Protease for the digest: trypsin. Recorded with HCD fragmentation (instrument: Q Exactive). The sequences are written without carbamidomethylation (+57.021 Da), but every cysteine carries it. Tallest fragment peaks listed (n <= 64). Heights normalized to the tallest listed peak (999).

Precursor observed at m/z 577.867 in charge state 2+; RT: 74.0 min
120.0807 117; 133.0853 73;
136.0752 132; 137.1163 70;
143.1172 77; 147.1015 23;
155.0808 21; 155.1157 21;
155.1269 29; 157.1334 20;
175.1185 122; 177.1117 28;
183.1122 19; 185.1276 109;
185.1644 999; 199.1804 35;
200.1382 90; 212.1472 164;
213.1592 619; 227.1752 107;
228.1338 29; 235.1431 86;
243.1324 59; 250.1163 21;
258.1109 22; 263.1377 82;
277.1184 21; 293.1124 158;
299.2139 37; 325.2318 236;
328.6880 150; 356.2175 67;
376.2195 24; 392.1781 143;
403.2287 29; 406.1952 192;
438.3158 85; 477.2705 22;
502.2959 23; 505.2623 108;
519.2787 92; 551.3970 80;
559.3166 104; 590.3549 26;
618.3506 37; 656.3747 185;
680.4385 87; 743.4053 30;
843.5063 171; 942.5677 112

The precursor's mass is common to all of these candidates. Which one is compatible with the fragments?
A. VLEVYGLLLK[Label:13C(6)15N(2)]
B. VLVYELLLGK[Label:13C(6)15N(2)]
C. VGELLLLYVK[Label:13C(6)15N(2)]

B fits best. Count of matched b and y ions: 4 for A, 9 for B and 1 for C.

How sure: confident
Assigned peaks: 136.0752: Imm-Y | 137.1163: y1-18 | 155.1269: y1 | 185.1644: a2 | 199.1804: int. LL-28 | 212.1472: y2 | 213.1592: b2 | 227.1752: int. LL | 235.1431: int. VY-28 | 243.1324: int. EL | 263.1377: int. VY | 293.1124: int. YE | 325.2318: y3 | 356.2175: int. ELL | 376.2195: int. LVY | 392.1781: int. VYE | 406.1952: int. YEL | 438.3158: y4 | 505.2623: int. LVYE | 519.2787: int. YELL | 551.3970: y5 | 680.4385: y6 | 843.5063: y7 | 942.5677: y8